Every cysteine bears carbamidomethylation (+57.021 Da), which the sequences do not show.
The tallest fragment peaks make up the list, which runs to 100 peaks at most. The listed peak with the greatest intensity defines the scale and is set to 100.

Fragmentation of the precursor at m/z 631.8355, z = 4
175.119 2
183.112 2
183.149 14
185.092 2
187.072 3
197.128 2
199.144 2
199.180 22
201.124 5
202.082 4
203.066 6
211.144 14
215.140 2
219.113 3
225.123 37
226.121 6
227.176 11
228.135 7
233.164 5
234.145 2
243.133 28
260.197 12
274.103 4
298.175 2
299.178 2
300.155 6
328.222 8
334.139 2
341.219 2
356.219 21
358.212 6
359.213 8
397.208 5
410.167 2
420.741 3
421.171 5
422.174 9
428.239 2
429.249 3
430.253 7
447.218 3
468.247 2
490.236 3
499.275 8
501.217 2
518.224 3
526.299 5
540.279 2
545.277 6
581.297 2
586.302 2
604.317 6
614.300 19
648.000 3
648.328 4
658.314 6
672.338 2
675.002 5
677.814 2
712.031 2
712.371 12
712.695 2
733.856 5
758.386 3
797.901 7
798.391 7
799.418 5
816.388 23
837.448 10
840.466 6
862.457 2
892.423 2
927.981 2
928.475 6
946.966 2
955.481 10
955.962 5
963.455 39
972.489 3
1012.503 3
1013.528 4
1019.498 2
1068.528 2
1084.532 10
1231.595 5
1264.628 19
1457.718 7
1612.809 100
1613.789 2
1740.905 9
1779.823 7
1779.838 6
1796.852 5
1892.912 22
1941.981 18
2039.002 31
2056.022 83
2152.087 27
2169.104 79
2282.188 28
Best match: (+42.01)-SLLLNSNKPGVQFEDKWHELK
P(correct): 0.99
Chemical formula: C115H178N30O34 | Precursor mass error: +0.3 ppm | Bonds covered: 16 of 20 | Protein: Cullin-5 (NEMVEDRAFT_v1g244232, A7SC24) | Protein's organism: Nematostella vectensis | Residues whose order the peaks leave open: S1-L2, G10-Q12, L20-K21
Interpreted peaks: 199.18 (internal LL-CO), 202.08 (internal NS), 215.14 (a2), 225.12 (b2-H2O), 227.18 (internal LL), 228.14 (internal LN), 243.13 (b2), 260.20 (y2), 328.22 (a3), 341.22 (internal LLN), 356.22 (b3), 420.74 (y6^2+), 526.30 (y4), 648.00 (y16^3+), 658.31 (internal PGVQFE), 712.37 (y5), 712.70 (b18^3+), 758.39 (y12^2+), 797.90 (y13-H2O^2+), 798.39 (y13-NH3^2+), 840.47 (y6), 862.46 (y14-NH3^2+), 927.98 (y15^2+), 955.48 (y7), 1019.50 (y17-H2O^2+), 1068.53 (b18^2+), 1084.53 (y8), 1231.60 (y9), 1612.81 (y13), 1740.91 (y14), 1941.98 (y16), 2039.00 (y17-NH3), 2056.02 (y17), 2152.09 (y18-NH3), 2169.10 (y18), 2282.19 (y19)

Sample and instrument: This sample is of Nematostella vectensis origin. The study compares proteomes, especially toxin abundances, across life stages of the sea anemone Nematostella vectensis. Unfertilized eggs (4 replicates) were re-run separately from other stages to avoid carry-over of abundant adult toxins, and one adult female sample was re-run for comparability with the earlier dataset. Digestion was done with trypsin. Which instrument? Q Exactive. These are deconvoluted peaks, so an ion of higher charge, the precursor included, can appear at its 1+ m/z.